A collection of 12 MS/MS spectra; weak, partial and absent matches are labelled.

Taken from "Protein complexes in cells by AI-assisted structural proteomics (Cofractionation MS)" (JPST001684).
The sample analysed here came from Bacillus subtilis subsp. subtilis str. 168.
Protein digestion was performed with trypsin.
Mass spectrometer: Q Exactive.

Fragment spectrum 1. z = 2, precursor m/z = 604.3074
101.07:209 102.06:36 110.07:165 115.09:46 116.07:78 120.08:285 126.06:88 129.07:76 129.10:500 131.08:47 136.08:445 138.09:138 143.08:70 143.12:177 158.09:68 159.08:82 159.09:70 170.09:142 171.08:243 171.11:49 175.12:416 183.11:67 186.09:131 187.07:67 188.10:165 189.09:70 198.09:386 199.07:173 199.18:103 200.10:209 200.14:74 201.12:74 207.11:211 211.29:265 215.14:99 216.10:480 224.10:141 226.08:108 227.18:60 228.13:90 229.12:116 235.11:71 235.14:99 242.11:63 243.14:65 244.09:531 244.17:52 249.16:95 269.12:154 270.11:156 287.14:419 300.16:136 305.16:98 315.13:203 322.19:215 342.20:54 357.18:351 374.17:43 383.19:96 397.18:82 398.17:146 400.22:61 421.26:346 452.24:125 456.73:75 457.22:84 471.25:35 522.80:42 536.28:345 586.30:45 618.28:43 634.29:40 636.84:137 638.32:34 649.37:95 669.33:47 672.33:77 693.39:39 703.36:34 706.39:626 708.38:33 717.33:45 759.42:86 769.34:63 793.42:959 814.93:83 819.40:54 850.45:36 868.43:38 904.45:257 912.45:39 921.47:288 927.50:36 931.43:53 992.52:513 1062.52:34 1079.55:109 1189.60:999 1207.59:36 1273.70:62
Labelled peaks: 175.12 -> y1 +R, 322.19 -> y2 +F, 421.26 -> y3 +V, 536.28 -> y4 +D, 649.37 -> y5 +I, 706.39 -> y6 +G, 793.42 -> y7 +S, 921.47 -> y8 +Q, 992.52 -> y9 +A, 1079.55 -> y10 +S, 216.10 -> b2 +QS, 287.14 -> b3 +A, 672.33 -> b7, 158.09 -> y1-NH3, 305.16 -> y2-NH3, 904.45 -> y8-NH3, 452.24 -> y8-H2O 2+, 1062.52 -> y10-NH3, 198.09 -> b2-H2O, 199.07 -> b2-NH3, 269.12 -> b3-H2O, 270.11 -> b3-NH3, 397.18 -> b4-H2O, 398.17 -> b4-NH3, 769.34 -> b8-H2O, 101.07 -> a1, 188.10 -> a2, 131.08 -> internal SA-CO, 143.12 -> internal GI-CO, 159.08 -> internal SA, 171.11 -> internal GI, 200.10 -> internal AQ, 201.12 -> internal ID-CO, 229.12 -> internal ID, 120.08 -> F immonium
Candidate peptides: {"QSAQSGIDVFR": "99%"}

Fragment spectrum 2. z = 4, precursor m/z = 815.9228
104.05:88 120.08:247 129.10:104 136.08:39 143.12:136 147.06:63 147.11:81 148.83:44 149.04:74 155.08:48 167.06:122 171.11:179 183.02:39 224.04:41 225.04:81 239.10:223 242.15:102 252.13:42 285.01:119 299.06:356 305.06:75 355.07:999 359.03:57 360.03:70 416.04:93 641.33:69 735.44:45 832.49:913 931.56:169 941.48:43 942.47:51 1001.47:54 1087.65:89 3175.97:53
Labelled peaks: 147.11 -> y1 +K, 735.44 -> y7, 832.49 -> y8 +P, 931.56 -> y9 +V, 1087.65 -> y11 +GV, 171.11 -> b2 +AV, 242.15 -> b3 +A, 129.10 -> y1-H2O, 143.12 -> a2, 155.08 -> internal PG, 104.05 -> M immonium, 120.08 -> F immonium
Candidate peptides: {"AVATNEVNAAMGTIC[+71.0371]ATPTAGSAGVVPGTLFAVK": "60%"}

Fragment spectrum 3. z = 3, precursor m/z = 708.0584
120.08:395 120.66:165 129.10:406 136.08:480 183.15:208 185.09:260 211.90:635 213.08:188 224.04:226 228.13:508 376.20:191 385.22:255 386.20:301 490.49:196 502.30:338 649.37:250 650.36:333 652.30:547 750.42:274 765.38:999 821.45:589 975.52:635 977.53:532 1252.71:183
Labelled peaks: 502.30 -> y4, 649.37 -> y5 +F, 750.42 -> y6 +T, 821.45 -> y7 +A, 977.53 -> y9 +GV, 213.08 -> b2 +DP, 652.30 -> b5 +YYI, 765.38 -> b6 +L, 975.52 -> b8 +PI, 129.10 -> y1-H2O, 385.22 -> y3-H2O, 386.20 -> y3-NH3, 185.09 -> a2, 228.13 -> internal VQ, 650.36 -> internal PYYIL, 120.08 -> F immonium, 136.08 -> Y immonium
Candidate peptides: {"DPYYILPIVAGVATFVQQK": "99%"}

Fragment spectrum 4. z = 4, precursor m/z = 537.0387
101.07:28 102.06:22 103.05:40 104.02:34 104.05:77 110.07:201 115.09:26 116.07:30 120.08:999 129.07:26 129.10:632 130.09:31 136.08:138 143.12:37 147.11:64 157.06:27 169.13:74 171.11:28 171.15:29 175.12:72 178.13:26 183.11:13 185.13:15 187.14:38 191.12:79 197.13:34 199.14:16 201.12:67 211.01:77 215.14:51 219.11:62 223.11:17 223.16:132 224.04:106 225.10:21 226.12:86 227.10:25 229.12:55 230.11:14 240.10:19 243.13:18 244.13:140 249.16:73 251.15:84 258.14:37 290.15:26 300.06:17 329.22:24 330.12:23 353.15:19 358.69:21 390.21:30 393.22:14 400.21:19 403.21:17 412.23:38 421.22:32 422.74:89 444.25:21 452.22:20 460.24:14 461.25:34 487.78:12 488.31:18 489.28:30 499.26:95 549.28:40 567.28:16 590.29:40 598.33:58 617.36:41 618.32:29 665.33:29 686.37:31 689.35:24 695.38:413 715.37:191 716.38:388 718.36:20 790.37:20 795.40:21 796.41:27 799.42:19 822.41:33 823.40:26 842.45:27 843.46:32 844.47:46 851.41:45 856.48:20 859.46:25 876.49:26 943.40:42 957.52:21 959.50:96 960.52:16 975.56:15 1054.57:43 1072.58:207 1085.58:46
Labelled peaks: 147.11 -> y1 +K, 412.23 -> y3 +HQ, 499.26 -> y4 +S, 598.33 -> y5 +V, 695.38 -> y6 +P, 842.45 -> y7 +F, 959.50 -> y16 2+, 329.22 -> b3 +KVT, 957.52 -> b8, 1085.58 -> b9 +Q, 129.10 -> y1-H2O, 130.09 -> y1-NH3, 258.14 -> y2-NH3, 353.15 -> internal SHQ, 421.22 -> internal PVSH, 452.22 -> internal VSHQ, 549.28 -> internal PVSHQ, 101.07 -> Q immonium, 102.06 -> E immonium, 110.07 -> H immonium, 120.08 -> F immonium
Candidate peptides: {"KVTKEELEQFAFPVSHQK": "99%"}

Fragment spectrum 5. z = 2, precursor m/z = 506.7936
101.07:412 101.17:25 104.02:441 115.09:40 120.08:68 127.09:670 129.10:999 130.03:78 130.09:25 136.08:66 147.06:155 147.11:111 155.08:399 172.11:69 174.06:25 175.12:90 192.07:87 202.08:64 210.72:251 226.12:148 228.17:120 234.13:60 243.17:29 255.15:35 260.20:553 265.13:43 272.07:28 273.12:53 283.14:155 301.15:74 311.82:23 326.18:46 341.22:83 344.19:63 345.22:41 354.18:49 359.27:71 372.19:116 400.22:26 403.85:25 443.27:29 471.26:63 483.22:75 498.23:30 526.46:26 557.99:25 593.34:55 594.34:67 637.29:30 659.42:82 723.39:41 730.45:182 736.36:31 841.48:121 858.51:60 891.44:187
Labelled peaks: 260.20 -> y2 +KL, 359.27 -> y3 +V, 730.45 -> y7, 858.51 -> y8 +Q, 155.08 -> b2 +GP, 283.14 -> b3 +Q, 354.18 -> b4 +A, 243.17 -> y2-NH3, 841.48 -> y8-NH3, 265.13 -> b3-H2O, 637.29 -> b7-NH3, 736.36 -> b8-NH3, 127.09 -> a2, 255.15 -> a3, 326.18 -> a4, 273.12 -> internal ASN, 301.15 -> internal SNV, 372.19 -> internal ASNV, 400.22 -> internal SNVV, 498.23 -> internal PQASN, 101.07 -> Q immonium
Candidate peptides: {"GPQASNVVKL": "99%"}

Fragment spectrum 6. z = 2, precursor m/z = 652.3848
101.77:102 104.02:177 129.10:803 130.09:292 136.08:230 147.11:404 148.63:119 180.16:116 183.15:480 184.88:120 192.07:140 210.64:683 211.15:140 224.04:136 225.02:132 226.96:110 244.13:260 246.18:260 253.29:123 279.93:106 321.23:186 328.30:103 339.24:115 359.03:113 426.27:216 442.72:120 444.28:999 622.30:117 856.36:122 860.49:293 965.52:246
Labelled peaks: 147.11 -> y1 +K, 246.18 -> y2 +V, 444.28 -> y4 +PT, 965.52 -> y9, 339.24 -> b3 +KPI, 426.27 -> b4 +S, 860.49 -> b8, 129.10 -> y1-H2O, 130.09 -> y1-NH3, 321.23 -> b3-H2O
Candidate peptides: {"KPISSFSIPTVK": "90%"}

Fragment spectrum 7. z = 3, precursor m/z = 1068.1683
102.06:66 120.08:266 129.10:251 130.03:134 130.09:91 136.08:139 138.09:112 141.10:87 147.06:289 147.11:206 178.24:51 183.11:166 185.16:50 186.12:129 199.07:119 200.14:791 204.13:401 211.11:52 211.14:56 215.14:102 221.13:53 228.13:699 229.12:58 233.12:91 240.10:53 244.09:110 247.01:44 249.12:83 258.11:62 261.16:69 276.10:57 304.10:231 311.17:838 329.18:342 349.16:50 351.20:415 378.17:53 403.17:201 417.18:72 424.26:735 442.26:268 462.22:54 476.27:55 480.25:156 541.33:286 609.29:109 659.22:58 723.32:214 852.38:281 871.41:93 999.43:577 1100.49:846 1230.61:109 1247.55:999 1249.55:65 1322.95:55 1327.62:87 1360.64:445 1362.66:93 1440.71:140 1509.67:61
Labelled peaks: 147.11 -> y1 +K, 204.13 -> y2 +G, 351.20 -> y3 +F, 480.25 -> y4 +E, 609.29 -> y5 +E, 723.32 -> y6 +N, 852.38 -> y7 +E, 999.43 -> y8 +F, 1100.49 -> y9 +T, 1247.55 -> y10 +F, 1360.64 -> y11 +L, 228.13 -> b2 +NI, 329.18 -> b3 +T, 442.26 -> b4 +I, 541.33 -> b5 +V, 1327.62 -> b12, 1440.71 -> b13 +L, 129.10 -> y1-H2O, 130.09 -> y1-NH3, 186.12 -> y2-H2O, 211.11 -> b2-NH3, 311.17 -> b3-H2O, 424.26 -> b4-H2O, 200.14 -> a2, 215.14 -> internal IT, 221.13 -> internal FT-CO, 229.12 -> internal EV, 240.10 -> internal EQ-H2O, 244.09 -> internal DQ, 249.12 -> internal FT, 258.11 -> internal EQ, 276.10 -> internal C[+71.0371]E-CO, 304.10 -> internal C[+71.0371]E, 403.17 -> internal C[+71.0371]EV, 417.18 -> internal LC[+71.0371]E, 102.06 -> E immonium, 120.08 -> F immonium
Candidate peptides: {"NITIVDDQGNEQLC[+71.0371]EVLFTFENEEFGK": "90%"}

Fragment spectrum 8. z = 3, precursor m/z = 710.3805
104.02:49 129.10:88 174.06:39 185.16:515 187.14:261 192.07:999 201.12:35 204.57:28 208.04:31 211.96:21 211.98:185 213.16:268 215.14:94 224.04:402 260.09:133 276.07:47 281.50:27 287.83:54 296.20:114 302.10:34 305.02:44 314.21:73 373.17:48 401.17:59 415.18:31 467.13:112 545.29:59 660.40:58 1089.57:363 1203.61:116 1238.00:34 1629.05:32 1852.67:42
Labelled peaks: 660.40 -> y7, 1089.57 -> y12, 545.29 -> y12 2+, 1203.61 -> y13 +N, 213.16 -> b2 +IV, 314.21 -> b3 +T, 129.10 -> y1-H2O, 296.20 -> b3-H2O, 185.16 -> a2, 302.10 -> internal EGD, 401.17 -> internal EGDV
Candidate peptides: {"IVTLEGDVVNPGGSMTGGAVKK": "60%"}

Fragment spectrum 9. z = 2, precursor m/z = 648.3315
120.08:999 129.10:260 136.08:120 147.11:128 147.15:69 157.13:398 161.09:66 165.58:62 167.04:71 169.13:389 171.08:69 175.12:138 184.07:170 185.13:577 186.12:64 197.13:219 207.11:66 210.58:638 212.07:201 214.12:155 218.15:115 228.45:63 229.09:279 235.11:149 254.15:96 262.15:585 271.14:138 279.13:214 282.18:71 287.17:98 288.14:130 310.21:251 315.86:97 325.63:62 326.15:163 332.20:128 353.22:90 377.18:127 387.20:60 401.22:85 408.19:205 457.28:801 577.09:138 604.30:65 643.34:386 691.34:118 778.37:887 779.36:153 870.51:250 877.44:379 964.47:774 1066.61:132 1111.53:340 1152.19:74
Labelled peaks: 175.12 -> y1 +R, 262.15 -> y2 +S, 377.18 -> y3 +D, 604.30 -> y5 +QV, 691.34 -> y6 +S, 778.37 -> y7 +S, 877.44 -> y8 +V, 964.47 -> y9 +S, 1111.53 -> y10 +F, 185.13 -> b2 +IA, 332.20 -> b3 +F, 401.22 -> b4-H2O, 157.13 -> a2, 207.11 -> internal FS-CO, 235.11 -> internal FS, 120.08 -> F immonium
Candidate peptides: {"IAFSVSSQVDSR": "99%"}

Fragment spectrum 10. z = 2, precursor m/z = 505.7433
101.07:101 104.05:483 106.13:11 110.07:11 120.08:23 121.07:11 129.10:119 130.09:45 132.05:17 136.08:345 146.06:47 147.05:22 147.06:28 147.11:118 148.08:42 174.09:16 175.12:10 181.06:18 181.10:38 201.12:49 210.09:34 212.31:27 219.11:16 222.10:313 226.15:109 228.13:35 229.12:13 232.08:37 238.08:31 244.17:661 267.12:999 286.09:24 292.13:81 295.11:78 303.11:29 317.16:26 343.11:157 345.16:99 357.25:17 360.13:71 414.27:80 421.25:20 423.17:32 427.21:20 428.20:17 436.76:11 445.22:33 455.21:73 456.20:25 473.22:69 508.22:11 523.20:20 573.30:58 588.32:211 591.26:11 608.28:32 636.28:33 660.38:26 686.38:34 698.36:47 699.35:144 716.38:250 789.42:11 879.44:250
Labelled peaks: 147.11 -> y1 +K, 244.17 -> y2 +P, 357.25 -> y3 +L, 414.27 -> y4 +G, 588.32 -> y5 +C[+71.0371], 716.38 -> y6 +Q, 879.44 -> y7 +Y, 295.11 -> b2 +MY, 423.17 -> b3 +Q, 129.10 -> y1-H2O, 130.09 -> y1-NH3, 226.15 -> y2-H2O, 699.35 -> y6-NH3, 267.12 -> a2, 232.08 -> internal C[+71.0371]G, 292.13 -> internal YQ, 303.11 -> internal QC[+71.0371], 345.16 -> internal C[+71.0371]GL, 360.13 -> internal QC[+71.0371]G, 473.22 -> internal QC[+71.0371]GL, 523.20 -> internal YQC[+71.0371]G, 101.07 -> Q immonium, 104.05 -> M immonium, 136.08 -> Y immonium
Candidate peptides: {"MYQC[+71.0371]GLPK": "90%"}

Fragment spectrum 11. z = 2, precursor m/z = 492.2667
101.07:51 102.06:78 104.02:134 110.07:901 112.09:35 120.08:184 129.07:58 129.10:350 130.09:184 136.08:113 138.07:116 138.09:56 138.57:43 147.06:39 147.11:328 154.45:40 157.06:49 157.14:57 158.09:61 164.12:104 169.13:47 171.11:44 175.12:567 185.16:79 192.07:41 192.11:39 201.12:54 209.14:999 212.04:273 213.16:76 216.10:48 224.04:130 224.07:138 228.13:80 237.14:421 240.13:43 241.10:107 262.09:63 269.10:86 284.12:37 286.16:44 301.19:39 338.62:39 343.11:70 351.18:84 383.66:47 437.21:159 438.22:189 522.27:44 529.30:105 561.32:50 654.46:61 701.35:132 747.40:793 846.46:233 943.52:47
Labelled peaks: 175.12 -> y1 +R, 561.32 -> y4 +VIC[+71.0371], 747.40 -> y5 +W, 846.46 -> y6 +V, 237.14 -> b2 +HV, 158.09 -> y1-NH3, 209.14 -> a2, 185.16 -> internal VI-CO, 213.16 -> internal VI, 286.16 -> internal VW, 110.07 -> H immonium, 112.09 -> R-NH3 immonium
Candidate peptides: {"HVWVIC[+71.0371]R": "90%"}

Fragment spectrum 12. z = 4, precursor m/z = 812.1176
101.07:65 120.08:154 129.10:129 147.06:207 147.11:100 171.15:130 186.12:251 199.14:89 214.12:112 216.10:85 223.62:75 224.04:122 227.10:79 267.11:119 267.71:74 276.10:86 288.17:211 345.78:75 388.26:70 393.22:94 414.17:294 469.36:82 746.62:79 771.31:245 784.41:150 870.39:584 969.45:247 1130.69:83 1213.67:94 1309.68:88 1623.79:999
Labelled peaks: 147.11 -> y1 +K, 784.41 -> y7, 267.11 -> b2 +EH, 414.17 -> b3 +F, 771.31 -> b6 +PEM, 870.39 -> b7 +V, 969.45 -> b8 +V, 129.10 -> y1-H2O, 120.08 -> F immonium
Candidate peptides: {"EHFPEMVVVADTC[+71.0371]LC[+71.0371]EYTDHGHC[+71.0371]GLVK": "90%"}